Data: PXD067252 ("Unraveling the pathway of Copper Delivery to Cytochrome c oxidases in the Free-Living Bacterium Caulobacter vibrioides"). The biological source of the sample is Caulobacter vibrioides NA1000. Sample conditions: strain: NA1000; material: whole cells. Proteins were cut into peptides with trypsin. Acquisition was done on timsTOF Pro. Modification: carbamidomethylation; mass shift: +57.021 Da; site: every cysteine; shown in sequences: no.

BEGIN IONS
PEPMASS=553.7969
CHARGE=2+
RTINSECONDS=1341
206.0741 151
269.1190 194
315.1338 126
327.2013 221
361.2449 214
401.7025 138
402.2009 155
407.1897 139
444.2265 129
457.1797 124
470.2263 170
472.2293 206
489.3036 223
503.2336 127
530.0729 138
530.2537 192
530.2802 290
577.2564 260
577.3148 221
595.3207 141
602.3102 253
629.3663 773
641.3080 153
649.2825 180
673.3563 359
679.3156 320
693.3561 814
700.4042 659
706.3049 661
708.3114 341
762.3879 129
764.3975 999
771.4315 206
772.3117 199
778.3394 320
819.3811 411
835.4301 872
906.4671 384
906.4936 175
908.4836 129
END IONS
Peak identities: 361.2449 is y3, 489.3036 is y5, 693.3561 is y7, 764.3975 is y8, 835.4301 is y9, 906.4671 is y10, 771.4315 is y9-CH4SO, 327.2013 is internal-LAAA
Possible peptides:
  SLAAAGM(ox)GAITK (prob. 0.99)
Modified residues: oxidation on M7; Molecular formula: C46H83N13O16S; Share of listed intensity explained: 33%; Bonds covered: 6 of 11; From protein: NAD/NADH-dependent eicosanoid dehydrogenase (CCNA_02095, A0A0H3C864)